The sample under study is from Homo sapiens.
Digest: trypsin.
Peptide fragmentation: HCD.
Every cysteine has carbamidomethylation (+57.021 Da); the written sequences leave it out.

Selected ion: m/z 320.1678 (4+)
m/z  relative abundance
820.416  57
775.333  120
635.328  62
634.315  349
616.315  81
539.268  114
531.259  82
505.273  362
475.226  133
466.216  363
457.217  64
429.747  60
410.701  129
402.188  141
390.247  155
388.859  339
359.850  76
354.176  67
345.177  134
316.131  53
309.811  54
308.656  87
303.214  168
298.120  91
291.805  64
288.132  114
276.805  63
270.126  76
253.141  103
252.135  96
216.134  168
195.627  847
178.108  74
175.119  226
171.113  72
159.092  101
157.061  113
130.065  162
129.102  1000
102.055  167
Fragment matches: {"175.119": "y1+ +R", "303.214": "y2+ +K", "390.247": "y3+ +S", "195.627": "y3++", "505.273": "y4+ +D", "253.141": "y4++", "634.315": "y5+ +E", "410.701": "y6++ +W", "475.226": "y7++ +E", "539.268": "y8++ +K", "359.850": "y8+++", "388.859": "y9+++ +S", "308.656": "y5-H2O++", "402.188": "y6-NH3++", "466.216": "y7-H2O++", "216.134": "internal SK", "288.132": "internal EW-CO", "298.120": "internal EW-H2O", "316.131": "internal EW", "345.177": "internal SKE", "531.259": "internal SKEW", "102.055": "imm. E", "159.092": "imm. W"}
Ranked matches: {"LSKEWEDSKR": "99%"}
Elemental formula: C55H88N16O19
Calculated mass: 1276.6412 Da
Bond coverage: 9 of 9
From protein: Chromogranin-A (CHGA, P10645)
Position in protein: 332-341
Taxon: Homo sapiens
Order taken from the database: none